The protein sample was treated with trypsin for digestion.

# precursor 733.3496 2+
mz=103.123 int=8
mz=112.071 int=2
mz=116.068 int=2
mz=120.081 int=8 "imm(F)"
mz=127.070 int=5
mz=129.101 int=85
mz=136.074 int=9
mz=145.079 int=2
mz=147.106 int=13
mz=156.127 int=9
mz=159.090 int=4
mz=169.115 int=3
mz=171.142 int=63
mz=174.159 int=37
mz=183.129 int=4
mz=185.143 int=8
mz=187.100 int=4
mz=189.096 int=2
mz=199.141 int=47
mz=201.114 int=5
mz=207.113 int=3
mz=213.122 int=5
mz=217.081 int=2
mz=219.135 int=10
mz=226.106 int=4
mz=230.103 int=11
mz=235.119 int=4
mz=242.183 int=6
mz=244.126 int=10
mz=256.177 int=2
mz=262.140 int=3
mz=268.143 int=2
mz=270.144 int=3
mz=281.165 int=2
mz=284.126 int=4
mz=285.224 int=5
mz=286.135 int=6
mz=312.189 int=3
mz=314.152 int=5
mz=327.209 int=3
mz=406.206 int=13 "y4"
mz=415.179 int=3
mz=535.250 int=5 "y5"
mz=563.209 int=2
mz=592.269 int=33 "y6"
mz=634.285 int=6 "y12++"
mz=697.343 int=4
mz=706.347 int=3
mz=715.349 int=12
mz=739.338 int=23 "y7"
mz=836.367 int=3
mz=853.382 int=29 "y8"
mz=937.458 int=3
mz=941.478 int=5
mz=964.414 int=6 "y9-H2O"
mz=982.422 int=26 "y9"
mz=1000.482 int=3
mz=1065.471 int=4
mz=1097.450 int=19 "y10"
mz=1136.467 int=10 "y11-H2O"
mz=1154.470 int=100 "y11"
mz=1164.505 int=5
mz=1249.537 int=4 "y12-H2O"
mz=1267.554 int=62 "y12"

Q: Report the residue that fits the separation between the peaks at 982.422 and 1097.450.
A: With a residue mass of 115.027, aspartate (D) matches the gap of 115.028.

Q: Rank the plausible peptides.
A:
- VVIGDENFGEGSSR	secure

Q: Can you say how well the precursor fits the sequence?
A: Since the calculated m/z is 733.3495, the error works out to +0.1 ppm.

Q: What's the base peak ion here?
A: The peak at m/z 1154.470 comes from y11, that is, the last 11 residues (GDENFGEGSSR), charge 1+.